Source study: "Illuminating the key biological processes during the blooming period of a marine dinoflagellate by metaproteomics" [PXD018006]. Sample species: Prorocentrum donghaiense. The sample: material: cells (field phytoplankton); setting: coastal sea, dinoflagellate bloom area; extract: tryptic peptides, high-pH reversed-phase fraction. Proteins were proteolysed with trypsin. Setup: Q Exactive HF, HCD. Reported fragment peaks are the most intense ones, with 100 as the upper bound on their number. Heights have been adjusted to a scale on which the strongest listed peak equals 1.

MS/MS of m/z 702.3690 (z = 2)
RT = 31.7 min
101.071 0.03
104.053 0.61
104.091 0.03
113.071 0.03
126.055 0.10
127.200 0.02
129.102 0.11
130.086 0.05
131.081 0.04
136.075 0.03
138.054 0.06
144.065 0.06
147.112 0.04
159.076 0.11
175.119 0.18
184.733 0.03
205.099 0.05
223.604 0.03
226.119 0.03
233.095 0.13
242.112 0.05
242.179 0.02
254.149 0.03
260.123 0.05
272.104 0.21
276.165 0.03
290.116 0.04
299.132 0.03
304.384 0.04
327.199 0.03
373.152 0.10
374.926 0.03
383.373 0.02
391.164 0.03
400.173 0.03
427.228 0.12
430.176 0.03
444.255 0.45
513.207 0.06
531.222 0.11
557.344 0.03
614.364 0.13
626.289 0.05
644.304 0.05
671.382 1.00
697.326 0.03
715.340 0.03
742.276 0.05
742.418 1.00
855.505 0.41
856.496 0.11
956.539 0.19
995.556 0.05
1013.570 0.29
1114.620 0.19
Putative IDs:
  GTMTGTLAGGLPATR (99%)
Formula: C58H102N18O20S; Calculated mass: 1402.7238 Da; Precursor mass error: -0.3 ppm; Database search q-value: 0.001; Protein: Phospholipase B-like (PCOR1329_LOCUS1355, A0ABN9PES5); Measured neutral mass: 1402.723 Da; Order not shown by the fragments: G1-T2, P12-A13
Ion assignments: 742.418 y8, 671.382 y7, 104.053 immonium M, 444.255 y4, 855.505 y9, 1013.570 y11, 272.104 b3-H2O, 956.539 y10, 1114.620 y12, 175.119 y1, 233.095 TM internal, 614.364 y6, 427.228 y4-NH3, 531.222 b6-H2O, 159.076 b2, 373.152 b4-H2O, 995.556 y11-H2O, 205.099 TM-CO internal, 242.112 TGT-H2O internal, 260.123 TGT internal, 644.304 b7-H2O, 290.116 b3, 131.081 a2, 715.340 b8-H2O, 391.164 b4, 557.344 y5, 276.165 y2, 430.176 b5-H2O